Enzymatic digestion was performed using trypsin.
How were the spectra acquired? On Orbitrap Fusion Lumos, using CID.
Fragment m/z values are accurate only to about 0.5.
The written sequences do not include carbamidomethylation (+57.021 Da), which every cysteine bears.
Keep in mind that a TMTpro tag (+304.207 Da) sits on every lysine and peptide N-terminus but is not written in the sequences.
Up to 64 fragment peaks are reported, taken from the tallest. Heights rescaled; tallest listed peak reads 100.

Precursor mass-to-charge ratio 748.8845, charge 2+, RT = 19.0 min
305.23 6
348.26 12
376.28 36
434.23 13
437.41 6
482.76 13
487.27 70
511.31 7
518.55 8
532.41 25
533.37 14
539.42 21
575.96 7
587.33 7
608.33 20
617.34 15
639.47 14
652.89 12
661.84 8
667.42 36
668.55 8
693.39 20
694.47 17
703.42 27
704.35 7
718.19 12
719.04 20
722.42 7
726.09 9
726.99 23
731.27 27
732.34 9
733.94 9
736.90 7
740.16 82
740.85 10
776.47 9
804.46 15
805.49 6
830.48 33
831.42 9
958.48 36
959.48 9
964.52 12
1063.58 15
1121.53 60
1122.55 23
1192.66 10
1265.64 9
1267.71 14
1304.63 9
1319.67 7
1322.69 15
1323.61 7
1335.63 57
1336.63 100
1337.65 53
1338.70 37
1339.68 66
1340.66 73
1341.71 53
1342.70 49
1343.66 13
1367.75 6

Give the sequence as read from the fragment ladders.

Precursor m/z = 748.8845, charge = 2+, neutral mass = 1495.754 Da.

Series: y; read from: C-terminus; start: water plus a proton (19.018):
y(n) 434.23: +415.21 = an unresolved gap
y(n) 533.37: +99.14 = V
y(n) 693.39: +160.02 = C(+57.02)
y(n) 830.48: +137.09 = H
y(n) 958.48: +128.00 = Q
y(n) 1121.53: +163.05 = Y
Delta (MH+ - last y): 375.23 = A with the terminal +304.21

The b series goes from the N-terminus, and its starting value is a proton (1.007):
b1 376.28: +375.27 = A with the terminal +304.21
b2 539.42: +163.14 = Y
b3 667.42: +128.00 = Q
b4 804.46: +137.04 = H
b5 964.52: +160.06 = C(+57.02)
b6 1063.58: +99.06 = V
b(n) 1322.69: +259.11 = a gap, perhaps C(+57.02) + V, or M + Q
From the last b ion to the whole peptide (MH+, less water): 156.06 = R

These singly charged ions give only part of the sequence: AYQHCV[gap 259.11]R.

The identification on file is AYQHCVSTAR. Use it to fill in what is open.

Gap 259.11 -> STA (259.117)
The whole peptide comes to 1495.753 Da, against 1495.754 measured.

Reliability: 0.99
Ion assignments:
348.26 a1
376.28 b1
434.23 y4
482.76 b5++
511.31 a2
532.41 b6++
533.37 y5
539.42 b2
575.96 b7++
639.47 a3
661.84 b9++
667.42 b3
668.55 b3 iso1
693.39 y6
740.16 precursor-H2O++
776.47 a4
804.46 b4
805.49 b4 iso1
830.48 y7
831.42 y7 iso1
958.48 y8
959.48 y8 iso1
964.52 b5
1063.58 b6
1121.53 y9
1122.55 y9 iso1
1304.63 b9-H2O
1322.69 b9
1323.61 b9 iso1